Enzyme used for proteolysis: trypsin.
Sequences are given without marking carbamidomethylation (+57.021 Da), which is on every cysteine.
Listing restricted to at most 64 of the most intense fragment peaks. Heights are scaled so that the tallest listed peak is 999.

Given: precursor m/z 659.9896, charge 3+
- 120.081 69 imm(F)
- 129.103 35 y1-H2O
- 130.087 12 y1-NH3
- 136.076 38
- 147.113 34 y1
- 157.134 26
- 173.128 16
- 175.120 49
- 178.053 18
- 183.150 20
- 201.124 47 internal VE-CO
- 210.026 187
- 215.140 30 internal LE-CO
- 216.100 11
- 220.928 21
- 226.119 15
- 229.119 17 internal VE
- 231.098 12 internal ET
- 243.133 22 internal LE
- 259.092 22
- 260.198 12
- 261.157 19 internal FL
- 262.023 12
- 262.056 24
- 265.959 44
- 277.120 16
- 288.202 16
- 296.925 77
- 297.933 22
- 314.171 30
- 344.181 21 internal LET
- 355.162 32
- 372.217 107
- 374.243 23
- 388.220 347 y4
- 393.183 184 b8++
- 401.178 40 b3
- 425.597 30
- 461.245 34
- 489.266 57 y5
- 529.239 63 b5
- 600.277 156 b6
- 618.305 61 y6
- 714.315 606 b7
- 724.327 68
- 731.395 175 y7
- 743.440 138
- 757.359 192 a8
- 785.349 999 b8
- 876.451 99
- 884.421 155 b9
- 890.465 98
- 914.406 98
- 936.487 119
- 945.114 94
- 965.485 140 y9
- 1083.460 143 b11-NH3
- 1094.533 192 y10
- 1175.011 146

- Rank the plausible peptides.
  REDGAANAVESFLETPGSK (confidence 0.99)

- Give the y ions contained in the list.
  y1, y4, y5, y6, y7, y9 and y10.

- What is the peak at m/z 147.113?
  At m/z 147.113: y1, corresponding to the last residue (K), charge 1+.

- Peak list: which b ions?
  b3, b5, b6, b7, b8 and b9.